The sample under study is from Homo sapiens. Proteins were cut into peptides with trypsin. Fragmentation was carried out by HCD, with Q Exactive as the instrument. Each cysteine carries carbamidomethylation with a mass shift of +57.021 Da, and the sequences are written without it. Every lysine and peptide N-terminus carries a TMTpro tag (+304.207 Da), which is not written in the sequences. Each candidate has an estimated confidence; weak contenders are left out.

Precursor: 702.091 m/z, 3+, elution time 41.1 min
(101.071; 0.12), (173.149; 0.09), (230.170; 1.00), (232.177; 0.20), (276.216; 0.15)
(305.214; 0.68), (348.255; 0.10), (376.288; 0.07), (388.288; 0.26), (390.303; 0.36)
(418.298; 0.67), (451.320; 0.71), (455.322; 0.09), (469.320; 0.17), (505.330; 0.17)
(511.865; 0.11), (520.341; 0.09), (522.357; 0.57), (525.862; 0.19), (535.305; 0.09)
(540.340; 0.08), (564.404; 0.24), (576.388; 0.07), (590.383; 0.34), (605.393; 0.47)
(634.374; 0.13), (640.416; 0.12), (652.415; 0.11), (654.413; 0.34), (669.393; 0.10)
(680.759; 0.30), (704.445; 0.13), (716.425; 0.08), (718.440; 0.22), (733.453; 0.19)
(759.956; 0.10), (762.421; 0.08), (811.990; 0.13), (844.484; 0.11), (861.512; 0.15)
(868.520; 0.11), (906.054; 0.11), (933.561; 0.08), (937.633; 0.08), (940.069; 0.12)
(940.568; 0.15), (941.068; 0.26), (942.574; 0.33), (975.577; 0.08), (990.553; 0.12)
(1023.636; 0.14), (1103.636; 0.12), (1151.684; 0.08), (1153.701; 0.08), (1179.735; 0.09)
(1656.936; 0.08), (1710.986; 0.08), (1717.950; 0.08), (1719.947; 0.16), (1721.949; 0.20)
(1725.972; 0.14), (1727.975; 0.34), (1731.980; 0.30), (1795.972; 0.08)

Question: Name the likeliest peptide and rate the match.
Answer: ISKLEQQM(+15.99)AK, 0.99

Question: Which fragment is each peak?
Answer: [(101.071, "Imm-Q"), (305.214, "tag ion"), (390.303, "a1"), (418.298, "b1"), (451.320, "y1"), (469.320, "b3^2+"), (505.330, "b2"), (522.357, "y2"), (525.862, "b4^2+"), (590.383, "b5^2+"), (605.393, "y3-CH4SO"), (654.413, "b6^2+"), (669.393, "y3"), (680.759, "precursor-CH4SO^3+"), (718.440, "b7^2+"), (733.453, "y4-CH4SO"), (861.512, "y5-CH4SO"), (937.633, "b3"), (990.553, "y6-CH4SO"), (1103.636, "y7-CH4SO")]

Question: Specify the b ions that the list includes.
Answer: b1, b2, b3, b4, b5, b6 and b7.